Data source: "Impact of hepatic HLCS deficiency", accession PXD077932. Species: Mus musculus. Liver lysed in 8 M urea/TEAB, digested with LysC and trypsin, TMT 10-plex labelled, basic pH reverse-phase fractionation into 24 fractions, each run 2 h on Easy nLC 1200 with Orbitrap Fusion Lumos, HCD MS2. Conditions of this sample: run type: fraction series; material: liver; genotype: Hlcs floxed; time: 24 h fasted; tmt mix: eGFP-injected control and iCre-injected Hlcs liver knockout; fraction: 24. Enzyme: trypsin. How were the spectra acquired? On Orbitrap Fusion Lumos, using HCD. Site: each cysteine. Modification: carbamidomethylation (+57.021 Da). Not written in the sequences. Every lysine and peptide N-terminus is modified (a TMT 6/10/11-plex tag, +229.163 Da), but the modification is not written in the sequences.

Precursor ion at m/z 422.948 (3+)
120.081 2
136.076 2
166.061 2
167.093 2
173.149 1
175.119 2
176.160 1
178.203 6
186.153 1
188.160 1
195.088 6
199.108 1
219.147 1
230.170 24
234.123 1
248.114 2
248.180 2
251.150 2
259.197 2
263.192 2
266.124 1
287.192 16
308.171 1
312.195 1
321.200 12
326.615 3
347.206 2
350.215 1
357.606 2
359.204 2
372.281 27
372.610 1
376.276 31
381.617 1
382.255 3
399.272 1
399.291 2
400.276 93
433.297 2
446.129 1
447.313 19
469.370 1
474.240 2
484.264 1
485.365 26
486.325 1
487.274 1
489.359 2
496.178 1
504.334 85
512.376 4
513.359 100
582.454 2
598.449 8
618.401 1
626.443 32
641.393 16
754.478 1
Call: GLIIHGAK
Reliability: 0.99
Chemical formula: C53[13C]8H105N13[15N]2O13
Monoisotopic mass: 1265.8225 Da
Explained intensity: 89%
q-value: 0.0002
Precursor neutral mass: 1265.822 Da
Order not fixed by the main ion series: none
Assignments:
120.081 2 ?
136.076 2 ?
166.061 2 ?
167.093 2 int. HG-CO
173.149 1 ?
175.119 2 ?
176.160 1 ?
178.203 6 ?
186.153 1 ?
188.160 1 ?
195.088 6 int. HG
199.108 1 ?
219.147 1 ?
230.170 24 tag ion
234.123 1 ?
248.114 2 ?
248.180 2 ?
251.150 2 int. IH
259.197 2 a1
263.192 2 ?
266.124 1 int. HGA
287.192 16 b1
308.171 1 int. IHG
312.195 1 ?
321.200 12 y4^2
326.615 3 ?
347.206 2 ?
350.215 1 ?
357.606 2 ?
359.204 2 ?
372.281 27 a2
372.610 1 ?
376.276 31 y1
381.617 1 ?
382.255 3 b5^2
399.272 1 ?
399.291 2 ?
400.276 93 b2
433.297 2 ?
446.129 1 ?
447.313 19 y2
469.370 1 ?
474.240 2 ?
484.264 1 ?
485.365 26 a3
486.325 1 y3-H2O
487.274 1 ?
489.359 2 ?
496.178 1 ?
504.334 85 y3
512.376 4 ?
513.359 100 b3
582.454 2 ?
598.449 8 a4
618.401 1 ?
626.443 32 b4
641.393 16 y4
754.478 1 y5